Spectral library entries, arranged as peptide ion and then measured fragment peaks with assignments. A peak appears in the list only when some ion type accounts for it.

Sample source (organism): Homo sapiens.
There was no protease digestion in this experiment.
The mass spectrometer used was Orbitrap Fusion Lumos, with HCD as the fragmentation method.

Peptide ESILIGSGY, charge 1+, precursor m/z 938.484
(182.081 0.117) [y1];
(239.102 0.153) [y2];
(296.197 0.118) [int(SIL-H2O)];
(314.207 0.165) [int(SIL)];
(326.135 0.129) [y3];
(330.166 1.000) [b3];
(365.146 0.179) [y4-H2O];
(371.229 0.224) [int(LIGS)];
(415.254 0.243) [a4];
(425.240 0.386) [b4-H2O];
(443.250 0.551) [b4];
(478.230 0.110) [y5-H2O];
(496.241 0.189) [y5]
Assignment confidence: very strong, 99%

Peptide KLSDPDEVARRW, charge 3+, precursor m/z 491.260
(344.206 0.065) [y5 2+];
(408.727 0.212) [y6 2+];
(444.247 0.050) [b4];
(485.585 0.170) [p-NH3 3+];
(506.253 0.042) [y8-NH3 2+];
(514.767 1.000) [y8 2+];
(572.280 0.033) [y9 2+];
(615.797 0.585) [y10 2+];
(672.339 0.639) [y11 2+];
(955.482 0.030) [b9]
Assignment confidence: very strong, 99%

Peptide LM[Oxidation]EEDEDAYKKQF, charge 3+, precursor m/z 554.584
(120.081 0.262) [immonium F];
(136.076 0.461) [immonium Y];
(166.086 0.186) [y1];
(197.129 0.278) [b2-CH4SO];
(261.127 0.205) [b2];
(277.118 0.201) [y2-NH3];
(392.720 0.282) [y6 2+];
(422.240 0.266) [y3];
(533.249 0.501) [p-CH4SO 3+];
(550.332 0.313) [y4];
(627.785 0.177) [y10-H2O 2+];
(628.286 0.186) [y10-H2O 2+ 13C];
(636.790 0.230) [y10 2+];
(692.304 0.483) [y11-H2O 2+];
(701.312 1.000) [y11 2+];
(713.399 0.265) [y5];
(742.829 0.299) [y12-CH4SO 2+];
(774.828 0.529) [y12 2+];
(1143.530 0.180) [y9]
Assignment confidence: very strong, 99%

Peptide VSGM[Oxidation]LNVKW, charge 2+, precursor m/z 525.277
(159.092 0.121) [immonium W];
(159.113 0.360) [a2];
(187.108 0.310) [b2];
(205.097 0.276) [y1];
(226.118 0.126) [b3-H2O];
(228.134 0.058) [int(LN)];
(228.170 0.064) [int(VK)];
(292.096 0.069) [int(SGM[Oxidation])];
(333.192 0.379) [y2];
(391.164 0.067) [b4];
(432.261 0.068) [y3];
(493.276 0.076) [p-CH4SO 2+];
(546.303 0.138) [y4];
(554.294 0.073) [b6-CH4SO];
(600.281 0.058) [b6-H2O];
(601.265 0.120) [b6-NH3];
(618.291 0.207) [b6];
(659.393 0.176) [y5];
(717.360 0.127) [b7];
(799.447 0.187) [y7-CH4SO];
(806.422 0.072) [y6];
(863.444 0.602) [y7];
(886.477 0.215) [y8-CH4SO];
(932.470 0.087) [y8-H2O];
(950.477 1.000) [y8]
Assignment confidence: very strong, 99%